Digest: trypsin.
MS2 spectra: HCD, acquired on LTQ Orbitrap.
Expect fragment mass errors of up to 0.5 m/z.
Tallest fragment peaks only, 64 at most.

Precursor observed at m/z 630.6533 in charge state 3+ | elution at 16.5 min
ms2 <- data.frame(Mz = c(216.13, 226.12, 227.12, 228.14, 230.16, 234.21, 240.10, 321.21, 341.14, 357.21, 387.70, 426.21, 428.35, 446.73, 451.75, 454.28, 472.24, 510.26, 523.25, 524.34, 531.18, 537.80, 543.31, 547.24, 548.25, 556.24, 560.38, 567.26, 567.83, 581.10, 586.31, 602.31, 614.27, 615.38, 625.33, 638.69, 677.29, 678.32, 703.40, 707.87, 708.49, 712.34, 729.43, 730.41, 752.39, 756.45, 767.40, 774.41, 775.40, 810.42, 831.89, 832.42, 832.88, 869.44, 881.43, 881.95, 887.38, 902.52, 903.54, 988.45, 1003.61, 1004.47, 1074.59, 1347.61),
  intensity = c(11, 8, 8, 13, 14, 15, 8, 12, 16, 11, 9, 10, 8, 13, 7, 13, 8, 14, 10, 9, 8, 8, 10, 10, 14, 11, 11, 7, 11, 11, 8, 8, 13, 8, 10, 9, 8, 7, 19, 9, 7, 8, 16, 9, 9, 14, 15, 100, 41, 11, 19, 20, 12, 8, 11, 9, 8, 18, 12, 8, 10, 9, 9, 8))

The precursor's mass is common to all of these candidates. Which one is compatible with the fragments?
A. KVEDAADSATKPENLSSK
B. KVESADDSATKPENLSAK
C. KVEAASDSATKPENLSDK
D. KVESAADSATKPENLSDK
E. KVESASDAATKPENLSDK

A. The b and y ion matches total 25 for A, 11 for B, 7 for C, 6 for D and 6 for E.

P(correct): 0.99
Matched peaks: 216.13: y2-H2O+; 228.14: b2+; 234.21: y2+; 321.21: y3+; 357.21: b3+; 387.70: y7++; 451.75: y8++; 454.28: b4-H2O+; 472.24: b4+; 537.80: y10++; 543.31: b5+; 548.25: y5+; 586.31: a6+; 614.27: b6+; 638.69: y12++; 677.29: y6+; 712.34: b7-NH3+; 756.45: y7-H2O+; 767.40: y15++; 774.41: y7+; 775.40: y7+ iso1; 831.89: y16++; 869.44: b9-H2O+; 881.43: y17++; 887.38: b9+; 902.52: y8+; 903.54: y8+ iso1; 988.45: b10+; 1003.61: y9+; 1074.59: y10+; 1347.61: y13+